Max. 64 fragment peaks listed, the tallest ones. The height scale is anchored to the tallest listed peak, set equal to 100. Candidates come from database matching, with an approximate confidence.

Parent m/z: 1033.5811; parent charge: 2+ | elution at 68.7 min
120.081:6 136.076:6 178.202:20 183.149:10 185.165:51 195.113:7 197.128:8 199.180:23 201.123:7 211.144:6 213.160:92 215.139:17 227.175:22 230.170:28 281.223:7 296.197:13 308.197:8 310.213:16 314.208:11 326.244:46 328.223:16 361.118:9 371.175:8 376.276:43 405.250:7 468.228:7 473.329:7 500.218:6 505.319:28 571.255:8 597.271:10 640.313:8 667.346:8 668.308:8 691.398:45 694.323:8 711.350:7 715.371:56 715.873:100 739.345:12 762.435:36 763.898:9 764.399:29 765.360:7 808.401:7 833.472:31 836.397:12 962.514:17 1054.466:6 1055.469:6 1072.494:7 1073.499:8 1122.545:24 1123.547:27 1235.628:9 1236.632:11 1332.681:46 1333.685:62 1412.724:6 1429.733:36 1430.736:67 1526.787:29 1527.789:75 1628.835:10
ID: VILITPPPLC[Carbamidomethyl]EAAWEK[TMT6plex] (very high, 99%)
Formula: C94[13C]4H157N20[15N]O25S
Backbone bonds with an ion: 13 of 15
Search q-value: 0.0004
Order taken from the database: V1-I2, I4-T5
Assignments: int(PL-28) (183.15), a2 (185.17), int(PP) (195.11), int(IT-18) (197.13), int(IL-28) (199.18), int(PL) (211.14), b2 (213.16), int(IT) (215.14), int(IL) (227.18), intact tag (230.17), int(PPL) (308.20), int(LIT-18) (310.21), b3 (326.24), int(LIT) (328.22), int(C[Carbamidomethyl]EA) (361.12), int(PLC[Carbamidomethyl]) (371.18), y1 (376.28), int(PPPL) (405.25), int(PPLC[Carbamidomethyl]) (468.23), int(PLC[Carbamidomethyl]E) (500.22), y2 (505.32), int(PLC[Carbamidomethyl]EA) (571.26), int(PPLC[Carbamidomethyl]E) (597.27), int(PPLC[Carbamidomethyl]EA) (668.31), y3 (691.40), int(PPPLC[Carbamidomethyl]E) (694.32), y10(2+) (715.37), y4 (762.44), y11(2+) (763.90), y5 (833.47), y6 (962.51), y7 (1122.55), y7+i (1123.55), y8 (1235.63), y8+i (1236.63), y9 (1332.68), y9+i (1333.69), y10 (1429.73), y11 (1526.79)

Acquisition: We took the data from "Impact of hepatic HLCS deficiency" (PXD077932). The specimen is from Mus musculus. Conditions of this sample: run type: fraction series; material: liver; genotype: Hlcs floxed; time: 24 h fasted; tmt mix: eGFP-injected control and iCre-injected Hlcs liver knockout; fraction: 8. The digesting enzyme was trypsin. The measurements used Orbitrap Fusion Lumos as the mass spectrometer and HCD for fragmentation.